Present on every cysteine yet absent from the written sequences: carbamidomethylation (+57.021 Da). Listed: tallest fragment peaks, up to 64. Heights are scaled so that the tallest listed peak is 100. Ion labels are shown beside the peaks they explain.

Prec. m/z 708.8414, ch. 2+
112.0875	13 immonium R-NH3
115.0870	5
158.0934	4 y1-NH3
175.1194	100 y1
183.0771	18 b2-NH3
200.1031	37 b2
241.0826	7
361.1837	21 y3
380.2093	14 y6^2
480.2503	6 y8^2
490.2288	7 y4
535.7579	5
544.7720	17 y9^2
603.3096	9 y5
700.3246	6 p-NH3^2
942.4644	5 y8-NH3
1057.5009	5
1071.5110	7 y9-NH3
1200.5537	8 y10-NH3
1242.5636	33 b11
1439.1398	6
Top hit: AQEEAERLEADR
Assignment confidence: 99%
Mods: none; Formula: C56H93N19O24; Calculated mass: 1415.6641 Da; Precursor mass error: +2.9 ppm; Explained intensity: 92%; Bonds covered: 8 of 11; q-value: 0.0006; Species: Mus musculus; Neutral mass: 1415.668 Da

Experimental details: This sample is of Mus musculus origin. The study asks how glucose availability shapes the cargo of extracellular vesicles released by gastric cancer cells. GAN-KP mouse gastric cancer cells were cultured in normal glucose, high glucose or long-term high glucose (a model of chronic diabetes), and EVs from the conditioned media were profiled by proteomics and transcriptomics. Conditions of this sample: strain: GAN-KP gastric cancer cells; material: extracellular vesicles from conditioned medium. The proteins were cleaved with trypsin. These spectra were measured on Q Exactive.